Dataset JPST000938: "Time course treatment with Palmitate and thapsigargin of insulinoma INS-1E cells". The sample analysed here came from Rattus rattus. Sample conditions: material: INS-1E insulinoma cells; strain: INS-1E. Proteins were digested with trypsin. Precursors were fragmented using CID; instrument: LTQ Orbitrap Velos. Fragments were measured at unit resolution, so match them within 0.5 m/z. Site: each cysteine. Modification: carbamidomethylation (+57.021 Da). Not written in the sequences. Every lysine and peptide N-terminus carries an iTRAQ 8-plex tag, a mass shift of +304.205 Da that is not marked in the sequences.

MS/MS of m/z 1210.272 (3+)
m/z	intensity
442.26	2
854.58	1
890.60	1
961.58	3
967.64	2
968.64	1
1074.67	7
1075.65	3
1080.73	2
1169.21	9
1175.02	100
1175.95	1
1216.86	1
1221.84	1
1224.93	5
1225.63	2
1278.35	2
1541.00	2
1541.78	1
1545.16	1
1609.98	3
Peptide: ETGANLAICQWGFDDEAN(deam)HLLLQNGLPAVR selected as M+1 (confidence 40%); else ETGANLAICQ(deam)WGFDDEANHLLLQNGLPAVR selected as M+1 (confidence 10%); else ETGANLAICQWGFDDEANHLLLQNGLPAVR selected as M+2 (confidence 5%); else other (confidence 45%)
The 1 Da shift has two readings: isotope or deamidation.
Neutral mass: 3627.794 Da (M+1 peak)
Interpreted peaks (best match):
- 1074.67: b8
- 961.58: b7
- 1075.65: b8 iso1
- 1080.73: y10
- 442.26: y4
- 967.64: y9
- 854.58: y8
- 968.64: y9 iso1
- 890.60: b6